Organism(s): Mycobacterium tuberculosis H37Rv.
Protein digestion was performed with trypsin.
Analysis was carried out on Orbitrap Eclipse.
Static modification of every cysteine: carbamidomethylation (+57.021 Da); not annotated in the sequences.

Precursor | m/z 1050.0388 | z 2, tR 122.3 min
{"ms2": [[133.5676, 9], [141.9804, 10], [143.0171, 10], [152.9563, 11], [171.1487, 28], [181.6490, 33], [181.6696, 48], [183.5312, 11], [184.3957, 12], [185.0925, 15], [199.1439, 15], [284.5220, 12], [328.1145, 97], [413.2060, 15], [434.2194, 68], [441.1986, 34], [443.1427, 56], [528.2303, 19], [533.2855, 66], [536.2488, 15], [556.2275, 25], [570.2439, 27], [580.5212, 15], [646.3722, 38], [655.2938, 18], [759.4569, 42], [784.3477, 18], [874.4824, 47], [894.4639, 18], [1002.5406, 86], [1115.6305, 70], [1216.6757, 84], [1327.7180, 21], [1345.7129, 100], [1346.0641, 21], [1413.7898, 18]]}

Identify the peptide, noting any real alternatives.
VVDPDDIETLQDLIVGAMR
ID confidence: 99%

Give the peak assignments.
434.2194  y4
533.2855  y5 +V
646.3722  y6 +I
759.4569  y7 +L
874.4824  y8 +D
1002.5406  y9 +Q
1115.6305  y10 +L
1216.6757  y11 +T
1345.7129  y12 +E
199.1439  b2 +VV
1327.7180  y12-H2O
171.1487  a2
328.1145  DPD internal
441.1986  PDDI internal
443.1427  DPDD internal
570.2439  PDDIE internal